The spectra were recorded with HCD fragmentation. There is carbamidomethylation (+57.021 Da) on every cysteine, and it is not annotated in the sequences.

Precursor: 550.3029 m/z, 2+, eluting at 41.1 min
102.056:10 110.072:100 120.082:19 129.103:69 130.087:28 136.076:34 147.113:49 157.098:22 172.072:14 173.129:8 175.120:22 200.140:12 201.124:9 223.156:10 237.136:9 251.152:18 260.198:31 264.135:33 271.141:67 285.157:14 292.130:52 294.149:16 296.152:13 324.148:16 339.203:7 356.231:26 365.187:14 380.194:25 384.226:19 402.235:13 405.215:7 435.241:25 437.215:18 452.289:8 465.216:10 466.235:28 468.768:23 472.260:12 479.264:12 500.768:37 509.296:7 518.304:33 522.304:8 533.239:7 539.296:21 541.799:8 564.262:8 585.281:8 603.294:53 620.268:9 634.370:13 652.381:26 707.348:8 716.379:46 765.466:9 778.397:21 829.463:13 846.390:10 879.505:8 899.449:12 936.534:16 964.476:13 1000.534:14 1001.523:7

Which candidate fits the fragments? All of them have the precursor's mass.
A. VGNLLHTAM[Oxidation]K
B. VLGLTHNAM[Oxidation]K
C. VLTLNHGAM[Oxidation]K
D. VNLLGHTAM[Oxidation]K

VGNLLHTAM[Oxidation]K (A). b and y ions that find a matching peak: 14 for A, 5 for B, 5 for C and 8 for D.

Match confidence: 99%
Assigned peaks:
- 147.113: y1
- 294.149: y2
- 365.187: y3
- 466.235: y4
- 603.294: y5
- 716.379: y6
- 829.463: y7
- 472.260: y8(2+)
- 1000.534: y9
- 500.768: y9(2+)
- 157.098: b2
- 271.141: b3
- 384.226: b4
- 634.370: b6
- 130.087: y1-17
- 402.235: y4-64
- 539.296: y5-64
- 585.281: y5-18
- 652.381: y6-64
- 765.466: y7-64
- 879.505: y8-64
- 936.534: y9-64
- 468.768: y9-64(2+)
- 129.103: a2
- 356.231: a4
- 518.304: p-64(2+)
- 172.072: internal GN
- 223.156: internal LH-28
- 251.152: internal LH
- 285.157: internal GNL
- 110.072: immonium H